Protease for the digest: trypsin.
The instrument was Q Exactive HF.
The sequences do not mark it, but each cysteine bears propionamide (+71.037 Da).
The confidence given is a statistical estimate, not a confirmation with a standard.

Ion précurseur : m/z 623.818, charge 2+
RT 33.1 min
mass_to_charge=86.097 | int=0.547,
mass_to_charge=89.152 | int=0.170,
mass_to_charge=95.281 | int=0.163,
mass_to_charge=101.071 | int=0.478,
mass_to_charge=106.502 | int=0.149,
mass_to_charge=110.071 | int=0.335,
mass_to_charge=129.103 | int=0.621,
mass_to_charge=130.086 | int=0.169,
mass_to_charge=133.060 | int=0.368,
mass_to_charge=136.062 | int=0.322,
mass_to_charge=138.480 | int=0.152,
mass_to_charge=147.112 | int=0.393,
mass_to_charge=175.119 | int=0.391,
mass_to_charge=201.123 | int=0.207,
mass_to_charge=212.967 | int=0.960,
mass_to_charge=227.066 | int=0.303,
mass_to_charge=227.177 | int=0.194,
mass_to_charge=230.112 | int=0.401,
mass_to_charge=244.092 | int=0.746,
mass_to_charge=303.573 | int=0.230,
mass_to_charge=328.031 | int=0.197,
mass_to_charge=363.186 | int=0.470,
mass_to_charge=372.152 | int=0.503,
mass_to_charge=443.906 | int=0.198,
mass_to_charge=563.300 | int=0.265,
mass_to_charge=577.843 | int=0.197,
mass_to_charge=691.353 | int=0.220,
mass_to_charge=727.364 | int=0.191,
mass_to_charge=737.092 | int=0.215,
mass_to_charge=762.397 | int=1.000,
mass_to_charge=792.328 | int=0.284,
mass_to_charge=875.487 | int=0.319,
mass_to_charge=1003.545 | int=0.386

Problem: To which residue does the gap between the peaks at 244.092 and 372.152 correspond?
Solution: The spacing comes out at 128.060. That corresponds to glutamine (Q), residue mass 128.059.

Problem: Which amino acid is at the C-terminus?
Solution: Lysine [K].

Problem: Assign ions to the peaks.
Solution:
| m/z | ion |
|---|---|
| 147.112 | y1 |
| 363.186 | y3 |
| 563.300 | y5 |
| 691.353 | y6 |
| 762.397 | y7 |
| 875.487 | y8 |
| 1003.545 | y9 |
| 244.092 | b2 |
| 372.152 | b3 |
| 129.103 | y1-H2O |
| 130.086 | y1-NH3 |
| 227.066 | b2-NH3 |
| 201.123 | internal SL |
| 86.097 | immonium L/I |
| 101.071 | immonium Q |

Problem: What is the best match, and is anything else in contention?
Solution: DQQIAQSLSEK
Match confidence: 99%

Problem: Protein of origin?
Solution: Rho/Rac guanine nucleotide exchange factor 18 (ARHGEF18, E1B9G8), residues 831 to 841.